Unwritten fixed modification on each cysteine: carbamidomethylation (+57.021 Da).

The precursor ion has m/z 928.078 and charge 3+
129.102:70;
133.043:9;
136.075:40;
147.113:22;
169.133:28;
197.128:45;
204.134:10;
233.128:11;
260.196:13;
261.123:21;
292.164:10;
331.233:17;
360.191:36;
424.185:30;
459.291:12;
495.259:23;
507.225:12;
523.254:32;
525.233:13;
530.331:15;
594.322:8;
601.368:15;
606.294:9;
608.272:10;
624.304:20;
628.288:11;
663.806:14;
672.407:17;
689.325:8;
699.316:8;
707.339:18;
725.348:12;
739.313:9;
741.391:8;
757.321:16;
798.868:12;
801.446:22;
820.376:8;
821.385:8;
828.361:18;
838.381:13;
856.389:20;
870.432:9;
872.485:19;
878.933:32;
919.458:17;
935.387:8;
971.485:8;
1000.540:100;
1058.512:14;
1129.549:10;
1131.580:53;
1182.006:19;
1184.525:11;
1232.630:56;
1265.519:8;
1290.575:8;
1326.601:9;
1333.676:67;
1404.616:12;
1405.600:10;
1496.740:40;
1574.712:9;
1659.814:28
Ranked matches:
  AGYKPGDDMCLGLDCASTEFFKDGK (strong, 90%)
Molecular formula: C119H180N30O41S3 | Share of listed intensity explained: 21% | Cleavages seen: 14 of 24 | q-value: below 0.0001 | Order not shown by the fragments: A1-K4, P5-D7, D8-M9, C10-L11, D14-C15, F21-D23
Assignments: 147.113 is y1+; 204.134 is y2+; 594.322 is y5+; 741.391 is y6+; 870.432 is y7+; 971.485 is y8+; 1058.512 is y9+; 1129.549 is y10+; 1404.616 is y12+; 1574.712 is y14+; 1182.006 is y21++; 689.325 is b7+; 935.387 is b9+; 1265.519 is b12+; 129.102 is y1-H2O+; 133.043 is immonium C(cam); 136.075 is immonium Y
Likely also present: VPYYTTMAGAEAAAQAIK/2 at m/z 928.47, with 197.128 is b2+; 260.196 is y2+; 331.233 is y3+; 360.191 is b3+; 459.291 is y4+; 523.254 is b4+; 530.331 is y5+; 601.368 is y6+; 624.304 is b5+; 672.407 is y7+; 725.348 is b6+; 801.446 is y8+; 856.389 is b7+; 872.485 is y9+; 1000.540 is y11+; 1131.580 is y12+; 1184.525 is b11+; 1232.630 is y13+; 1326.601 is b13+; 1333.676 is y14+; 1496.740 is y15+

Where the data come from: Protein digestion was performed with trypsin. Instrument: Orbitrap Exploris 480, HCD.